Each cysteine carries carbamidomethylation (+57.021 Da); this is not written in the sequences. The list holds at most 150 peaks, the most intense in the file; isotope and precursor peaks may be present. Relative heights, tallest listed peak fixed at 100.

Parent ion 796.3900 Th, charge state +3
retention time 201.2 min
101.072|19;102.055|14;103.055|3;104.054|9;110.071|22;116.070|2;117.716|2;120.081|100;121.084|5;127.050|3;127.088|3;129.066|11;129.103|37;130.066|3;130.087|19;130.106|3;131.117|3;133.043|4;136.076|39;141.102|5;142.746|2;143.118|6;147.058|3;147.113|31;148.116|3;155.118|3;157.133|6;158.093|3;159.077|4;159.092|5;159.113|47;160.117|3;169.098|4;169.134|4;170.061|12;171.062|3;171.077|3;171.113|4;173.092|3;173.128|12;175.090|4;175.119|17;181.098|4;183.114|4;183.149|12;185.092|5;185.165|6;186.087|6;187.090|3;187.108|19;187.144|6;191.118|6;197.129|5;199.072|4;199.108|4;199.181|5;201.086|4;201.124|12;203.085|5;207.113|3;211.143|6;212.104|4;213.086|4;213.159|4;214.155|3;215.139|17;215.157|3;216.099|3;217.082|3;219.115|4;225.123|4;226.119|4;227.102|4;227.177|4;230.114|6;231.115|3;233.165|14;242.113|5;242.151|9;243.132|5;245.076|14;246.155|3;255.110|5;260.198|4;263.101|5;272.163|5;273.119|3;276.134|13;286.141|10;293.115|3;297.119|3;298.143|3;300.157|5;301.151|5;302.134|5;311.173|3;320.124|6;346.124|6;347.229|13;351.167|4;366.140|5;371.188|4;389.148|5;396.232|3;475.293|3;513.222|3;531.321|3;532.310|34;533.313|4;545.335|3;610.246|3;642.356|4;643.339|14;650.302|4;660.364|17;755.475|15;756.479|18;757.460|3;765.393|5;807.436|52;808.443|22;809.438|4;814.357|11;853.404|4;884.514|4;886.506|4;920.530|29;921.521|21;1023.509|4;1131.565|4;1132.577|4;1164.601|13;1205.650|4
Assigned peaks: immonium Q = 101.072, immonium E = 102.055, immonium M = 104.054, immonium F = 120.081, immonium F 13C = 121.084, y1-H2O = 129.103, y1-NH3 = 130.087, y1-H2O 13C = 130.106, int(GI-CO) = 143.118, y1 = 147.113, y1 13C = 148.116, int(QG-CO) = 158.093, a2 = 159.113, a2 13C = 160.117, b2-H2O = 169.098, int(GI) = 171.113, int(SL-CO) = 173.128, int(AM-CO) = 175.090, int(SL-H2O) = 183.114, int(QG) = 186.087, b2 = 187.108, int(AF-CO) = 191.118, int(II-CO) = 199.181, int(SL) = 201.124, int(AM) = 203.085, int(TQ-H2O) = 212.104, int(QS) = 216.099, int(DE-CO) = 217.082, int(AF) = 219.115, int(II) = 227.177, int(TQ) = 230.114, int(DE) = 245.076, int(GQS-H2O) = 255.110, y2 = 260.198, int(FD) = 263.101, int(GQS) = 273.119, int(FQ) = 276.134, int(DGI) = 286.141, int(TQA) = 301.151, b3 = 302.134, int(FDG) = 320.124, int(DET) = 346.124, y3 = 347.229, y4 = 475.293, y5 = 532.310, y5 13C = 533.313, y6-H2O = 642.356, y6-NH3 = 643.339, y6 = 660.364, y7 = 807.436, y7 13C = 808.443, b8-H2O = 814.357, y8 = 920.530, y11 = 1205.650
Best candidate: SVDETTQAMAFDGIIFQGQSLK at M+1 (fairly confident, 90%)
Modified residues: none | Calculated monoisotopic mass: 2385.1522 Da | Intensity explained: 60% | Bonds covered: 11 of 21 | Organism: Homo sapiens | Precursor neutral mass: 2386.148 Da (M+1 peak)

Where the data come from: Taxon: Homo sapiens. The sample was digested using trypsin. Fragmentation by HCD.